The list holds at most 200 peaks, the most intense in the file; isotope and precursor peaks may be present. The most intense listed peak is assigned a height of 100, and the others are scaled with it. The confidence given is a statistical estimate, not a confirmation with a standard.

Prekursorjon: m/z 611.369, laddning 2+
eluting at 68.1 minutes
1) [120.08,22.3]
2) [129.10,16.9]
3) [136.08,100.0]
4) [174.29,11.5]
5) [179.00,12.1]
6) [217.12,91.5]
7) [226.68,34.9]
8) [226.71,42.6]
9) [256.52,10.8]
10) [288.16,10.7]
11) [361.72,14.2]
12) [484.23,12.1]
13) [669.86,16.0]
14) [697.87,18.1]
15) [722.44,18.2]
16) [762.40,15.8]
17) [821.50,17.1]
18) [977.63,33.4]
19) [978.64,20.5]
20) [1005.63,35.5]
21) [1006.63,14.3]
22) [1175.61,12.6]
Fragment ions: 217.12 [y(2)] | 1005.63 [b(10)] | 977.63 [a(10)] | 978.64 [a(10) M+1] | 722.44 [b(7)] | 821.50 [b(8)] | 1006.63 [b(10) M+1] | 361.72 [b(7)++] | 288.16 [y(3)]
Peptide call: GRAPQVLVLAPT
Conf.: 90%
Theoretical neutral mass: 1220.7241 Da
Bond coverage: 4 of 11
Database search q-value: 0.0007
Source protein: Nucleolar RNA helicase 2 (DDX21, Q9NR30)
Position in protein: 258-269
Measured neutral mass: 1220.723 Da
Termini: one end was not made by the enzyme
Residues the ladder does not order: G1-L7, P11-T12

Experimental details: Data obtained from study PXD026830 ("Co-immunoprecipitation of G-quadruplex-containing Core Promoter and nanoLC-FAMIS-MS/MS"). Biological source: Homo sapiens. Sample details: strain: HEK293T; material: nuclear extract; extract: pull-down with biotinylated G4-containing core promoter DNA; treatment: TMPyP4; dose: 20 µM. Protein cleavage by trypsin. Note that the data were acquired on Orbitrap Exploris 480 with HCD fragmentation.